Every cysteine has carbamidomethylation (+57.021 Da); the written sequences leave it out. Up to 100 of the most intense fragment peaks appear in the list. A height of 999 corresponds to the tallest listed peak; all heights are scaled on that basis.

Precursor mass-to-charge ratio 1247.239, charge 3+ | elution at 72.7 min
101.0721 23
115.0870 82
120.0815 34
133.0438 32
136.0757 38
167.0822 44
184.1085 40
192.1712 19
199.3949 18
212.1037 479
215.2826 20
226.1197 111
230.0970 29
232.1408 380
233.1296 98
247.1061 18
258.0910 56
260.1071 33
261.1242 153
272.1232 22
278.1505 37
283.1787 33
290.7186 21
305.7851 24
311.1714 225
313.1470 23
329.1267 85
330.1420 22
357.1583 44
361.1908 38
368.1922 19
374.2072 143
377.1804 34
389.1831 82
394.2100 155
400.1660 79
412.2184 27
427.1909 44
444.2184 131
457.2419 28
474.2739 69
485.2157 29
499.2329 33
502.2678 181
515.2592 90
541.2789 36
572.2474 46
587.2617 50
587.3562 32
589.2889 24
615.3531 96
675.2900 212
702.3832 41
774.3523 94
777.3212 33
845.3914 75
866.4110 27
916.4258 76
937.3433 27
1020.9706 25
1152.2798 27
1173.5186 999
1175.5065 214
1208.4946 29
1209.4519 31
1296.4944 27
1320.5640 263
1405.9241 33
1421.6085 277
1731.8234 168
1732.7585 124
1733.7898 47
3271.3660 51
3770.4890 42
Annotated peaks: 232.1408 = y(2), 444.2184 = y(4), 515.2592 = y(5), 675.2900 = y(6), 774.3523 = y(7), 845.3914 = y(8), 916.4258 = y(9), 1173.5186 = y(11), 587.2617 = y(11)++, 1731.8234 = y(16), 866.4110 = y(16)++, 226.1197 = b(3), 389.1831 = b(4), 502.2678 = b(5), 615.3531 = b(6), 702.3832 = b(7), 330.1420 = y(3)-NH3, 427.1909 = y(4)-NH3, 101.0721 = a(2), 361.1908 = a(4), 474.2739 = a(5), 587.3562 = a(6), 184.1085 = int(PN-CO), 212.1037 = int(PN), 230.0970 = int(PC-CO), 233.1296 = int(PY-CO), 258.0910 = int(PC), 260.1071 = int(QM), 261.1242 = int(PY), 272.1232 = int(VGD), 311.1714 = int(VPN), 329.1267 = int(PCA), 357.1583 = int(PQM), 374.2072 = int(PYL), 400.1660 = int(PCAA), 412.2184 = int(PNVT), 485.2157 = int(PQMQ), 499.2329 = int(PCAAV), 777.3212 = int(PQMQYE), 120.0815 = immonium F, 133.0438 = immonium C(cam), 136.0757 = immonium Y
Proposed peptides:
- GAPYLISPQMQYECVGDVPNVTFPCAAVCAPDGR - very likely, 90%
Theoretical neutral mass: 3738.6939 Da
Explained intensity: 71%
Bonds covered: 14 of 33
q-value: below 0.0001
Neutral mass: 3738.695 Da
Residues the ladder does not order: G1-P3, P8-V18, P19-F23, P24-C25, P31-D32, G33-R34

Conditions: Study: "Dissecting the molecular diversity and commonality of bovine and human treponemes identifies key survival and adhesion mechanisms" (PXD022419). Sample details: material: cell pellet. enzyme=trypsin. Analysis was carried out on Q Exactive.